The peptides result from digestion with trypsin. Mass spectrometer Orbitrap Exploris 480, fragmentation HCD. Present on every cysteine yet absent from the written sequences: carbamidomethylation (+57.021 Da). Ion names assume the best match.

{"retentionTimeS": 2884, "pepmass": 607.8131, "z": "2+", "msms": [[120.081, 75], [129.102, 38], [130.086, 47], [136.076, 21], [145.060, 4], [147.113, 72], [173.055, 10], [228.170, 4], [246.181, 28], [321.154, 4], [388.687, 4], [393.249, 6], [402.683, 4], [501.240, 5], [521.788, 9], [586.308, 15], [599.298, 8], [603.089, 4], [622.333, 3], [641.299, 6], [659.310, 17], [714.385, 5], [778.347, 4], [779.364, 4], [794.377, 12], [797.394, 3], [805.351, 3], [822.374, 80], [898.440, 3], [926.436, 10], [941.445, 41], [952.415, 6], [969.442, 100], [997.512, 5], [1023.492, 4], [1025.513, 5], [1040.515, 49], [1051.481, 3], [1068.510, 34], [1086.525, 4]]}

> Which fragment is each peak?
120.081 (imm(F)); 129.102 (y1-18); 130.086 (y1-17); 136.076 (imm(Y)); 145.060 (a1); 147.113 (y1); 173.055 (b1); 228.170 (y2-18); 246.181 (y2); 321.154 (b6-18^2); 393.249 (y3); 402.683 (b7-18^2); 501.240 (b4); 521.788 (y9^2); 599.298 (p-17^2); 641.299 (b6-18); 659.310 (b6); 714.385 (y6); 794.377 (a7); 805.351 (b7-17); 822.374 (b7); 941.445 (a8); 952.415 (b8-17); 969.442 (b8); 1040.515 (a9); 1051.481 (b9-17); 1068.510 (b9)

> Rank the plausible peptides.
(+43.01)-ETARGTYFVK, probability 0.90

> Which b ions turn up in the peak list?
b1, b4, b6, b7, b8 and b9.

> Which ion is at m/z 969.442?
m/z 969.442 is assigned as b8, that is, the first 8 residues (ETARGTYF), charge 1+.

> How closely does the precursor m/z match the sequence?
A theoretical m/z of 607.8118 puts the error at +2.1 ppm.